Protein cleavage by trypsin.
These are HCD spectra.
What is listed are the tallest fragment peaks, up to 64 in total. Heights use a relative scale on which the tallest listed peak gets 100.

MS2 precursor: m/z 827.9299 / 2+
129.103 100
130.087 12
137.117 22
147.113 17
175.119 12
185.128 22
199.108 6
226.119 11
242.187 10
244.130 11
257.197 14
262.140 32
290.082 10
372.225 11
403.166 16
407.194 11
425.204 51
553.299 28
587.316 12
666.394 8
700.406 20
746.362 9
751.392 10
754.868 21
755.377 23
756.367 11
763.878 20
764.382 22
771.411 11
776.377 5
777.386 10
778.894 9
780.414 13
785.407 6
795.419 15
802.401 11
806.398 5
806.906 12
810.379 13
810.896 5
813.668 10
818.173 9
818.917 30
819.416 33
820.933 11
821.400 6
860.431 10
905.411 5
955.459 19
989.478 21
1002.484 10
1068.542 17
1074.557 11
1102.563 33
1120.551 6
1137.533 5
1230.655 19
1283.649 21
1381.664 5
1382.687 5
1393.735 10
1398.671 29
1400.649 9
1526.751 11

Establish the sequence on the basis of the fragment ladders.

In neutral form, the 2+ precursor at m/z 827.9299 has a mass of 1653.845 Da.

y series, C-terminal residue first, counted from water plus a proton (19.018):
y1 147.113: +128.095 = K
y2 262.140: +115.027 = D
y3 425.204: +163.064 = Y
y4 553.299: +128.095 = K
y5 666.394: +113.095 = L/I
y6 795.419: +129.025 = E
y7 955.459: +160.040 = C(+57.02)
y8 1068.542: +113.083 = L/I
y10 1283.649: +215.107 = tentatively K + S, or N + T, or Q + S, order unknown
y11 1398.671: +115.022 = D
y12 1526.751: +128.080 = K
From the last y ion up to MH+: 128.10 = K

b series, read from the N-terminus, beginning at a proton (1.007):
b2 257.197: +256.190 = possibly K + K
b3 372.225: +115.028 = D
b5 587.316: +215.091 = tentatively N + T, or Q + S, order unknown
b6 700.406: +113.090 = L/I
b7 860.431: +160.025 = C(+57.02)
b8 989.478: +129.047 = E
b9 1102.563: +113.085 = L/I
b10 1230.655: +128.092 = K
b11 1393.735: +163.080 = Y
From the last b ion to the whole peptide (MH+, less water): 243.11 = tentatively D + K, or G + W, order unknown

Putting the steps together: KKD{215.091}LC(cam)ELKYDK. This is not a full sequence. Each L may be isoleucine.

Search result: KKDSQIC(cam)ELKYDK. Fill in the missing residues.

SQ weighs 215.091, for the gap of 215.091.
Calculated mass 1653.840 Da; observed 1653.845 Da.

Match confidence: near certain, 99%
Peaks accounted for:
147.113 y(1) +K
262.140 y(2) +D
425.204 y(3) +Y
553.299 y(4) +K
666.394 y(5) +L
795.419 y(6) +E
955.459 y(7) +C(cam)
1068.542 y(8) +I
1283.649 y(10) +SQ
1398.671 y(11) +D
1526.751 y(12) +K
763.878 y(12)^2
257.197 b(2) +KK
372.225 b(3) +D
587.316 b(5) +SQ
700.406 b(6) +I
860.431 b(7) +C(cam)
989.478 b(8) +E
1102.563 b(9) +L
1230.655 b(10) +K
1393.735 b(11) +Y
754.868 b(12)^2 +D
129.103 y(1)-18
130.087 y(1)-17
244.130 y(2)-18
407.194 y(3)-18
755.377 y(12)-17^2
746.362 b(12)-17^2
1074.557 a(9)
818.917 prec-18^2
819.416 prec-17^2
242.187 internal-LK
290.082 internal-C(cam)E
403.166 internal-IC(cam)E
764.382 y(12)^2 M+1